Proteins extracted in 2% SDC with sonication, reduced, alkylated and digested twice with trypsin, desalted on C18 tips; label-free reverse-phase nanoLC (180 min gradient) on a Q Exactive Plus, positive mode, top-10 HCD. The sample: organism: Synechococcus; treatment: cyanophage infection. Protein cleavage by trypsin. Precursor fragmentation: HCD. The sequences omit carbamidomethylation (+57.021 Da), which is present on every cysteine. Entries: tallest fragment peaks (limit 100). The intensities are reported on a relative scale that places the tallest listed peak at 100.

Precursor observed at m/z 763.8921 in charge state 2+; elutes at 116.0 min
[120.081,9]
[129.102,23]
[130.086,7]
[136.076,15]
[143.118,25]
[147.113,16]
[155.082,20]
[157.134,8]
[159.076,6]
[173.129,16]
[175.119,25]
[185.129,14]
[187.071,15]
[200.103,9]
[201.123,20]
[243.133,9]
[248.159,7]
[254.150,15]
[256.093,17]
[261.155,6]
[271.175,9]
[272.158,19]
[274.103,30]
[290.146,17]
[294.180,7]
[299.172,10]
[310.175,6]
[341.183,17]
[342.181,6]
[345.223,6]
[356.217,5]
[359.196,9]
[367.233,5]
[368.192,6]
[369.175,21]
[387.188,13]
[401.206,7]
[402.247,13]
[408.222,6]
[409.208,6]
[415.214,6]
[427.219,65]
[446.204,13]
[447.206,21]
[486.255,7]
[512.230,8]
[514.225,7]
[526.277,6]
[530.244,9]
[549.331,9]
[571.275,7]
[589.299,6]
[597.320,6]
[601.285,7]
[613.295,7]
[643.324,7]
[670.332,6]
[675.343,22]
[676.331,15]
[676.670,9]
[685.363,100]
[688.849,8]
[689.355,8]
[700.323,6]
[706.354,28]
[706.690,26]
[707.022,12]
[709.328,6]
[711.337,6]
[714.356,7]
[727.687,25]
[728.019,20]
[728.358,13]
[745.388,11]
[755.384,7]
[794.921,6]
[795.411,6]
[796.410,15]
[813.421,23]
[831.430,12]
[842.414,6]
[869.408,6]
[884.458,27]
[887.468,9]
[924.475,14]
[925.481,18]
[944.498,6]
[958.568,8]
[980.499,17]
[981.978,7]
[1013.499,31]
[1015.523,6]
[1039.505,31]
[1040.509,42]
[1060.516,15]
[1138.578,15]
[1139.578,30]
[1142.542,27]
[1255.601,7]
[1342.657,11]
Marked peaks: y6 685.363 | y9 1013.499 | y10 1142.542 | y8 884.458 | y1 175.119 | y7 813.421 | b3 272.158 | b3-H2O 254.150 | b2 185.129 | y3 402.247 | y12 1342.657 | a2 157.134 | prec-NH3²⁺ 755.384 | internal-ASLE 401.206 | y5-NH3 571.275 | b7 714.356 | b6 643.324 | b8 842.414 | internal-AQPA 368.192 | y7-H2O 795.411 | b4-H2O 367.233
Candidate peptides: {"IASLEEAQPADLNR": "very strong"}
Modified residues: none
Chemical formula: C64H107N19O24
Calculated monoisotopic mass: 1525.7736 Da
Error: -2.6 ppm
Intensity explained: 26%
Bond coverage: 9 of 13
Precursor neutral mass: 1525.770 Da
Order taken from the database: I1-A2, P9-D11, L12-N13